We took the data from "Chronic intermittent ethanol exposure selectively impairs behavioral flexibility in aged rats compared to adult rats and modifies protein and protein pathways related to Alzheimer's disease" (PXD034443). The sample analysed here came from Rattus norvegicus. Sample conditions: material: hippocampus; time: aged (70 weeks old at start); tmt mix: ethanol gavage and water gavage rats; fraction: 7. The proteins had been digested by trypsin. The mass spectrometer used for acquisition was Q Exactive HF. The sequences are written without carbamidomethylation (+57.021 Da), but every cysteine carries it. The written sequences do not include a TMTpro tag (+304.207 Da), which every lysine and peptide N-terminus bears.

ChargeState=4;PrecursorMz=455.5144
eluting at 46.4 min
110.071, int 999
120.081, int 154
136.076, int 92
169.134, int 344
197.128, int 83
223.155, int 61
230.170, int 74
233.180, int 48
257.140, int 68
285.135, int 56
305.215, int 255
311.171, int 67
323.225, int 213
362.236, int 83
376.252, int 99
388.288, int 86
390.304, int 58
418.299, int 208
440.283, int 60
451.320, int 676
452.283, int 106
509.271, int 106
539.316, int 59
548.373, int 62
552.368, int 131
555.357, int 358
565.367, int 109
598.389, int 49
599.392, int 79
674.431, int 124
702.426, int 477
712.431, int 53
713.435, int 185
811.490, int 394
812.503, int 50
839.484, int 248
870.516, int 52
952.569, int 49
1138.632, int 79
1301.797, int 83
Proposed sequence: IHFHIADETK [very strong]
Calculated monoisotopic mass: 1818.0285 Da; Error: -0.0 ppm; Intensity explained: 65%; Protein's organism: Rattus norvegicus; Neutral mass: 1818.028 Da; Order taken from the database: A6-D7
Matched peaks: 110.07 immonium H; 451.32 y1; 702.43 b3; 811.49 a4; 555.36 b2; 305.22 whole tag; 839.48 b4; 418.30 b1; 120.08 immonium F; 552.37 y2; 674.43 a3; 1138.63 b7; 257.14 internal-HF-CO; 390.30 a1; 285.14 internal-HF; 952.57 b5